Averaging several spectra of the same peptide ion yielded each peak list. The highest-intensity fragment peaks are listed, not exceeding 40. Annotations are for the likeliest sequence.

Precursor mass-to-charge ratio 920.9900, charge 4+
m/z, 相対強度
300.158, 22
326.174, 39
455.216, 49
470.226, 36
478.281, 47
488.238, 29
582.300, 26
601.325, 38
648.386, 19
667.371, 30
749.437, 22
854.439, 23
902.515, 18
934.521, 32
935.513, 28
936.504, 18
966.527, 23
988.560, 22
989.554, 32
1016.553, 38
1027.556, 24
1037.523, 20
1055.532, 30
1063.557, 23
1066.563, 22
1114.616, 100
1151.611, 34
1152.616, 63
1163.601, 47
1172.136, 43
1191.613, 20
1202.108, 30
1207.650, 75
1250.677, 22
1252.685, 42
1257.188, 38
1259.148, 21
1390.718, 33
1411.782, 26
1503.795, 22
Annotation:
- 478.281: y4
- 648.386: y6
- 749.437: y7
- 934.521: y9
- 1063.557: y10
- 1191.613: y11
- 1390.718: y13
- 1503.795: y14
- 1016.553: y19 2+
- 1114.616: y21 2+
- 1172.136: y22 2+
- 1207.650: y23 2+
- 1257.188: y24 2+
- 1027.556: y29 3+
- 300.158: b3
- 488.238: b5
- 601.325: b6
- 1055.532: b10
- 470.226: b5-H2O
- 1037.523: b10-H2O
- 326.174: int. PLD
- 455.216: int. PLDE
- 667.371: int. PLDELV
- 935.513: y9 iso1
- 936.504: y9 iso2
Candidate: IADTSLPLDELVADPVTAVEKLAQQEGQTGLPHPK, 0.99
Modifications: none
Chemical formula: C162H266N42O55
Bonds covered: 17 of 34

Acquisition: Origin (species): Escherichia coli. Which fragmentation method? HCD.